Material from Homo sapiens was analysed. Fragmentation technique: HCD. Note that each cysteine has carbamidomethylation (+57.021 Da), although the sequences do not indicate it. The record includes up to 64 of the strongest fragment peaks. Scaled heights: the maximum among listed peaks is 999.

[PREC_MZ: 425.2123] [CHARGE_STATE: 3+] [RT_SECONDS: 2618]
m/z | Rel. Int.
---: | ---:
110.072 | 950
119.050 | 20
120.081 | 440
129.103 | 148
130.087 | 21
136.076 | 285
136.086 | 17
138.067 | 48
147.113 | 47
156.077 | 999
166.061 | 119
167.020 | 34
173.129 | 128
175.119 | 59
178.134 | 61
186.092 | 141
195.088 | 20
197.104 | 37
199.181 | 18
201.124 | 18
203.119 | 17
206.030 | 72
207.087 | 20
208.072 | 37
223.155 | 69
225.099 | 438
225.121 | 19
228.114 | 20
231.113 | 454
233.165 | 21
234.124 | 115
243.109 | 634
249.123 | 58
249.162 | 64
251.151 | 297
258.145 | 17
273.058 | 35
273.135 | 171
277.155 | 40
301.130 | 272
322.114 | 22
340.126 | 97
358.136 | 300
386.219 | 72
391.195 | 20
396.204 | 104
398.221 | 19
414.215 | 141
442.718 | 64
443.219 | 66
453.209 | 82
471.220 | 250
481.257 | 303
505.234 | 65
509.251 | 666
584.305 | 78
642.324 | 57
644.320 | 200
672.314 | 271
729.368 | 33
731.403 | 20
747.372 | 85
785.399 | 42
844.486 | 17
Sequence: EFIHYLLDSH
Match probability: 99%
Also possible: nothing close
Formula: C60H84N14O17; Calculated monoisotopic mass: 1272.6139 Da; Mass error: +0.9 ppm; From protein: Carbohydrate sulfotransferase 9 (CHST9, Q7L1S5); Taxon: Homo sapiens; Precursor neutral mass: 1272.615 Da; Stretches of unproven order: E1-I3
Peak labels: y1 (156.08), y2 (243.11), y3 (358.14), y4 (471.22), y5 (584.31), y6 (747.37), y7^2+ (442.72), y1-18 (138.07), y2-18 (225.10), y3-18 (340.13), y4-18 (453.21), b4-18 (509.25), b5-18 (672.31), b6-18 (785.40), a2 (249.12), int. IH-28 (223.16), int. YL-28 (249.16), int. IH (251.15), int. HY-28 (273.14), int. YL (277.16), int. HY (301.13), int. FIH (398.22), int. IHY (414.22), H immonium (110.07), F immonium (120.08), Y immonium (136.08), y7^2+ isotope (443.22)